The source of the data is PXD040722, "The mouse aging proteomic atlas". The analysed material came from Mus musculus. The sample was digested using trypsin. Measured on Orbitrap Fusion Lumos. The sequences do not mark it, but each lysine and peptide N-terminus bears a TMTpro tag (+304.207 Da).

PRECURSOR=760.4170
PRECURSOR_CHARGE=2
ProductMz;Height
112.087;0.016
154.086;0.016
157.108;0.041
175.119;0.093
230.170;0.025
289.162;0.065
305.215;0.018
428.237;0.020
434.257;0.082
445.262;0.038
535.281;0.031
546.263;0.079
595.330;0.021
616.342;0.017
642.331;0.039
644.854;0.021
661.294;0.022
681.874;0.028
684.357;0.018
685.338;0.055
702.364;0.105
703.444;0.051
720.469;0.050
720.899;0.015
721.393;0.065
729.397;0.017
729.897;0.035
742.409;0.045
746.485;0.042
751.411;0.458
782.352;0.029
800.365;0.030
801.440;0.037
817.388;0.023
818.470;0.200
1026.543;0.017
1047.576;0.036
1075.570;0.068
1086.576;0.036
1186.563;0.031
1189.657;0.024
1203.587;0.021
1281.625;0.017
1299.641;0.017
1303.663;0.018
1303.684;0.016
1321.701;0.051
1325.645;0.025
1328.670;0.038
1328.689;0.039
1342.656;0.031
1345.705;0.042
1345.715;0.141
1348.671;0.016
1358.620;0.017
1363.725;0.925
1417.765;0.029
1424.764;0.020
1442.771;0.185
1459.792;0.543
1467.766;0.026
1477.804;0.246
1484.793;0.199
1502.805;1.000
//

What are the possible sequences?
EIRDQERGGR (secure, 99%)

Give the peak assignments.
prec-H2O 2+ at 751.411, b4 at 818.470, b9 at 1345.715, y6 at 702.364, y1 at 175.119, b1 at 434.257, b6 at 1075.570, y3 at 289.162, y6-NH3 at 685.338, b3 at 703.444, y1-H2O at 157.108, b9-NH3 at 1328.689, y4 at 445.262, b4-NH3 at 801.440, y9 at 1086.576, a6 at 1047.576, y9-NH3 2+ at 535.281, y7-NH3 at 800.365, y7 at 817.388, b8 2+ at 644.854, y4-NH3 at 428.237, y6-H2O at 684.357, intact tag at 305.215, b7 2+ at 616.342, immonium R-NH3 at 112.087

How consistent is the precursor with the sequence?
Error +0.5 ppm vs. calculated m/z 760.4166.